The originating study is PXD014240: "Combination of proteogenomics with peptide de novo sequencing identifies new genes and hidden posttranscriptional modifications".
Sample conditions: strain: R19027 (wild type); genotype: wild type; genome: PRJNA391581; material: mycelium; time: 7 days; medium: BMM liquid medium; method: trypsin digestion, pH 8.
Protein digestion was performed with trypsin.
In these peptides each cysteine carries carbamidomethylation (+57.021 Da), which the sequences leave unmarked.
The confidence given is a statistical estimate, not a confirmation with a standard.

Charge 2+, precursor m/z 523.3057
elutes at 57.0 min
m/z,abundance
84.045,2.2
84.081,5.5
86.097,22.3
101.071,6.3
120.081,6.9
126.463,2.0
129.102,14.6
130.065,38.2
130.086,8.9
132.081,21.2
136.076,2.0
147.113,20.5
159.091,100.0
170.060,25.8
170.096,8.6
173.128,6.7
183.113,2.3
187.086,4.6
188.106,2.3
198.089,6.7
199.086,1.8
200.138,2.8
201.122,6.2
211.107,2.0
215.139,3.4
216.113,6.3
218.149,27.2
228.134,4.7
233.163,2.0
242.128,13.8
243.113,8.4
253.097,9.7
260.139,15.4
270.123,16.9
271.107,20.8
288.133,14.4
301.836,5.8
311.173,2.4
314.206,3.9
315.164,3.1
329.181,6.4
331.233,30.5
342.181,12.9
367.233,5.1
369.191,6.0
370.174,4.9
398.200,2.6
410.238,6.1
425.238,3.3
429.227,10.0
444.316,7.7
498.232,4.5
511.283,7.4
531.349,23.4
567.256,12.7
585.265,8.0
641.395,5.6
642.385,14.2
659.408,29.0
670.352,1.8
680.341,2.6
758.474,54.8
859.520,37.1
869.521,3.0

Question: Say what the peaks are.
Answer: 147.113 [y1 +K], 218.149 [y2 +A], 331.233 [y3 +L], 444.316 [y4 +I], 531.349 [y5 +S], 659.408 [y6 +Q], 758.474 [y7 +V], 859.520 [y8 +T], 288.133 [b2 +WT], 129.102 [y1-H2O], 130.086 [y1-NH3], 200.138 [y2-H2O], 201.122 [y2-NH3], 314.206 [y3-NH3], 641.395 [y6-H2O], 642.385 [y6-NH3], 270.123 [b2-H2O], 369.191 [b3-H2O], 498.232 [b4-NH3], 585.265 [b5-NH3], 260.139 [a2], 228.134 [int. VQ], 311.173 [int. TVQ-H2O], 315.164 [int. VQS], 329.181 [int. TVQ], 84.045 [Imm-Q-NH3], 84.081 [Imm-K-NH3], 86.097 [Imm-L/I], 101.071 [Imm-Q], 159.091 [Imm-W]

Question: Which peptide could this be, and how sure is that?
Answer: WTVQSILAK (99%)

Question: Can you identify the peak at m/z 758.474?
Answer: m/z 758.474 corresponds to y7, i.e. the last 7 residues (VQSILAK), charge 1+.

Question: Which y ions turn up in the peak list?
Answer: y1, y2, y3, y4, y5, y6, y7 and y8.